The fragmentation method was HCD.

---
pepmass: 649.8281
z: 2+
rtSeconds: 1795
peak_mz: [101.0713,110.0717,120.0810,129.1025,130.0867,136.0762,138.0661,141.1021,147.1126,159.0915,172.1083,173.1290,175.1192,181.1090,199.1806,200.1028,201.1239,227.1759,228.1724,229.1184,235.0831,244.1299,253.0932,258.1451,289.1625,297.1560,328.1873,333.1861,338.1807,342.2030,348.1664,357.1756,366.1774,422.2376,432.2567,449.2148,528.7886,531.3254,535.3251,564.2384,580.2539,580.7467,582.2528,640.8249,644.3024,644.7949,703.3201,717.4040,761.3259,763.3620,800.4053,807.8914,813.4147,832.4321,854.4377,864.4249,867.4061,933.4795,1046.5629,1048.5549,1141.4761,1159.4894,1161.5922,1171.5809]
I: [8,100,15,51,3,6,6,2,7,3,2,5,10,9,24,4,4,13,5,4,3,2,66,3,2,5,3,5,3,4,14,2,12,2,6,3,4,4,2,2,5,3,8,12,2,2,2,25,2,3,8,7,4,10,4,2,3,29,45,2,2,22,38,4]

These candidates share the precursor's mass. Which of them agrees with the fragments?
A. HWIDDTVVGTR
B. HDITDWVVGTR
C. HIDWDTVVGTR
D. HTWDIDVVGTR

The answer is B. Tally of matched b and y ions: 6 for A, 13 for B, 8 for C and 6 for D.

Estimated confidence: 99%
Matched peaks: 110.0717 (Imm-H); 159.0915 (Imm-W); 175.1192 (y1); 201.1239 (DI-28 internal); 229.1184 (DI internal); 235.0831 (b2-18); 253.0932 (b2); 258.1451 (VGT internal); 333.1861 (y3); 338.1807 (a3); 348.1664 (b3-18); 366.1774 (b3); 432.2567 (y4); 449.2148 (b4-18); 531.3254 (y5); 564.2384 (b5-18); 582.2528 (b5); 640.8249 (parent-18^2); 717.4040 (y6); 832.4321 (y7); 867.4061 (b7); 933.4795 (y8); 1046.5629 (y9); 1161.5922 (y10)